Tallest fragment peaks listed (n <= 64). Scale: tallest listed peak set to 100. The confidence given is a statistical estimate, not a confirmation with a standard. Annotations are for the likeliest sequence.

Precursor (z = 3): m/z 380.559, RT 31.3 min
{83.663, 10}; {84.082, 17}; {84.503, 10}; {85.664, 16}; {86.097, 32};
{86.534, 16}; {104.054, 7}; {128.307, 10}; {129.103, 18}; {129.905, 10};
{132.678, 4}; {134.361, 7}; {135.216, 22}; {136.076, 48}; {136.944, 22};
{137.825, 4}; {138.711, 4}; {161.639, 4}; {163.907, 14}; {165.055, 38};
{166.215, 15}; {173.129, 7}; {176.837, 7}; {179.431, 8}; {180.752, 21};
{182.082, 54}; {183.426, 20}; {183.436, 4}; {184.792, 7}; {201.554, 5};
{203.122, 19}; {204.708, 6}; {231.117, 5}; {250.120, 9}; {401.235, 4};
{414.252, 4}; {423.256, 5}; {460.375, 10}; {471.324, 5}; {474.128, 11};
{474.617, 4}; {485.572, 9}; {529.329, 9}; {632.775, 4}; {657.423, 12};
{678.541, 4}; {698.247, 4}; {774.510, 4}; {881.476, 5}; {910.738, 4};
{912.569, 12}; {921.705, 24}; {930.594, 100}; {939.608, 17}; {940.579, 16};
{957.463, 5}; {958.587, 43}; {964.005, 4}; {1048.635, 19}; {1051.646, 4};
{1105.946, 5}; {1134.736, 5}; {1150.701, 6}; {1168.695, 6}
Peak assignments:
* 182.082 = y1
* 401.235 = b3
* 529.329 = b4
* 657.423 = b5
* 423.256 = b7++
* 958.587 = b8
* 414.252 = b7-H2O++
* 940.579 = b8-H2O
* 930.594 = a8
* 84.082 = immonium K-NH3
* 86.097 = immonium L/I
* 104.054 = immonium M
* 136.076 = immonium Y
Top candidate: RIMKKTSLY
How sure: secure
Close rivals: nothing close
Chemical formula: C51H90N14O13S
Cleavages seen: 5 of 8
Observed mass: 1138.655 Da
Order not fixed by the main ion series: R1-M3, T6-S7

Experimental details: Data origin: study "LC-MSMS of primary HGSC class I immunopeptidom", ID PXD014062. Taxonomy: Homo sapiens. Conditions of this sample: material: ovarian tumor tissue; clinical group: high-grade serous ovarian carcinoma; extract: MHC class I immunoprecipitated peptides (W6/32). Undigested sample; no protease applied. Instrument = Q Exactive HF.